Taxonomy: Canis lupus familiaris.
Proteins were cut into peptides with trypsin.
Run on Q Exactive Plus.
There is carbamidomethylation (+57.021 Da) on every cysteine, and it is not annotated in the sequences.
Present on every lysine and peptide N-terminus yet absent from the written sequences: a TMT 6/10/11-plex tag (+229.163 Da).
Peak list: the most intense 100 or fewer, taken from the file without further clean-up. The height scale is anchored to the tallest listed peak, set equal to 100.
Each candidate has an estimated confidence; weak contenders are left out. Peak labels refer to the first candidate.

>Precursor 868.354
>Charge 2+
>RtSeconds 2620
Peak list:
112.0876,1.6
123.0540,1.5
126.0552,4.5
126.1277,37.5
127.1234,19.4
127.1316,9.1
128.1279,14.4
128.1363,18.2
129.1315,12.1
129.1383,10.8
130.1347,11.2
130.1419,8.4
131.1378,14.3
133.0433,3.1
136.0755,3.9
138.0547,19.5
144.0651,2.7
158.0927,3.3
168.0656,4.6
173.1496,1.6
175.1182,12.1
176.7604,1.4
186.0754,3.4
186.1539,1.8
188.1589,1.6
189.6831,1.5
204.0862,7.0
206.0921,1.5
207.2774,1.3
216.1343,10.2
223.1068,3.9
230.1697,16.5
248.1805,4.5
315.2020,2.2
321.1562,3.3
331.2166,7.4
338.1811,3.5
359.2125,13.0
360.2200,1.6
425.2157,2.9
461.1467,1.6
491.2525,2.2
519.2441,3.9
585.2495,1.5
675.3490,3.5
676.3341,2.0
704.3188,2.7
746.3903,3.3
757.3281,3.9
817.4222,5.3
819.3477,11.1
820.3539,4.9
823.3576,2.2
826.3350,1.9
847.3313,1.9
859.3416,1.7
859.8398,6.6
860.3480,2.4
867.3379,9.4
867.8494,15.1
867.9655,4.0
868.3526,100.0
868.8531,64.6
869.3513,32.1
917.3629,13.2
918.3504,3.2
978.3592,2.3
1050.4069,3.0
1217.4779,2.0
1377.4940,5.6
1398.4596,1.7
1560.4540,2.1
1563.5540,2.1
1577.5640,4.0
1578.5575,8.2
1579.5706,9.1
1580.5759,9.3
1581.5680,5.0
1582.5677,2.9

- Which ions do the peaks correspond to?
  175.1182 -> y1, 338.1811 -> y2, 425.2157 -> y3, 585.2495 -> y4, 757.3281 -> y6, 917.3629 -> y7, 1217.4779 -> y10, 1377.4940 -> y11, 359.2125 -> b1, 519.2441 -> b2, 704.3188 -> b4, 819.3477 -> b5, 1050.4069 -> b7, 158.0927 -> y1-NH3, 321.1562 -> y2-NH3, 331.2166 -> a1, 491.2525 -> a2, 859.3416 -> parent-H2O 2+, 859.8398 -> parent-NH3 2+, 868.3526 -> parent 2+, 461.1467 -> int(CGQD), 112.0876 -> immonium R-NH3, 133.0433 -> immonium C(cam), 136.0755 -> immonium Y, 230.1697 -> cleaved tag, 126.1277 -> tag reporter, 127.1234 -> tag reporter, 127.1316 -> tag reporter, 128.1279 -> tag reporter, 128.1363 -> tag reporter, 129.1315 -> tag reporter, 129.1383 -> tag reporter, 130.1347 -> tag reporter, 130.1419 -> tag reporter, 131.1378 -> tag reporter, 820.3539 -> b5 isotope, 860.3480 -> parent-NH3 2+ isotope, 868.8531 -> parent 2+ isotope, 869.3513 -> parent 2+ 2nd isotope

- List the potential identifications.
  ECGQDCATCSYR (confident, 99%)

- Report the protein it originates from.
  Proenkephalin-A (A0A8C0TW28), residues 278 to 289 (not unique: other genes encoding it, 2).

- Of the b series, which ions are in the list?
  b1, b2, b4, b5 and b7.

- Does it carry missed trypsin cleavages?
  No missed sites.

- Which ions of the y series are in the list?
  y1, y2, y3, y4, y6, y7, y10 and y11.